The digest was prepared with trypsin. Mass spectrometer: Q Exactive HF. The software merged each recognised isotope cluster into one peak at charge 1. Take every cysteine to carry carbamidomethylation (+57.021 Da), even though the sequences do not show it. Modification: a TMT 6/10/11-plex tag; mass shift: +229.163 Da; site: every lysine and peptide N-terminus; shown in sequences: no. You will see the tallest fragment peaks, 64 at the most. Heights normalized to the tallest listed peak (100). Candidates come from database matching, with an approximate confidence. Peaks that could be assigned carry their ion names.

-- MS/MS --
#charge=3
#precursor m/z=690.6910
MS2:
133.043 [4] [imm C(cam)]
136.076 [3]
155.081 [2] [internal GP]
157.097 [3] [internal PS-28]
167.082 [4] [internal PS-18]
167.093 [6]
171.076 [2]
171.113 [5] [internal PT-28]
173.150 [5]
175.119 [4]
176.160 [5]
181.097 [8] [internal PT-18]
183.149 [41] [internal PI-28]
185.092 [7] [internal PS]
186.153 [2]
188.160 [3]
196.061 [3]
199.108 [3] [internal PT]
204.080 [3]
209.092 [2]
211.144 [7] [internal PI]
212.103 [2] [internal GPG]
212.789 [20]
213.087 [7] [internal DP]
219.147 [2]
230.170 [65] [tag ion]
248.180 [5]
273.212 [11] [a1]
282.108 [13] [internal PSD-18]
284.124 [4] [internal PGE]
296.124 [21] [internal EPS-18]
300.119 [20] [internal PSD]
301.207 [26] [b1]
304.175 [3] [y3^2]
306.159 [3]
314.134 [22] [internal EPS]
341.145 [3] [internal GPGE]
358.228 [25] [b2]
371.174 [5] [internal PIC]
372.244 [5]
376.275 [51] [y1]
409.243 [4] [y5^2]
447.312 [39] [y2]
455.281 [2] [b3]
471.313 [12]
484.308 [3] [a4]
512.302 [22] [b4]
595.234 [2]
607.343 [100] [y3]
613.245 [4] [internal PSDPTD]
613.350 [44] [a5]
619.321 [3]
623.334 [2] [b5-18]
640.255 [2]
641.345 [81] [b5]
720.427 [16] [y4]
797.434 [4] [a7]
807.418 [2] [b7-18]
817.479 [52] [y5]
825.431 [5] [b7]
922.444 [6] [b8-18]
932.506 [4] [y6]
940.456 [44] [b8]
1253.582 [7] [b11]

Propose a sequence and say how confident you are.
AGPGEPSDPTDPICAK [confident]

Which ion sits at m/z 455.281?
m/z 455.281 = b3; the first 3 residues (AGP), charge 1+.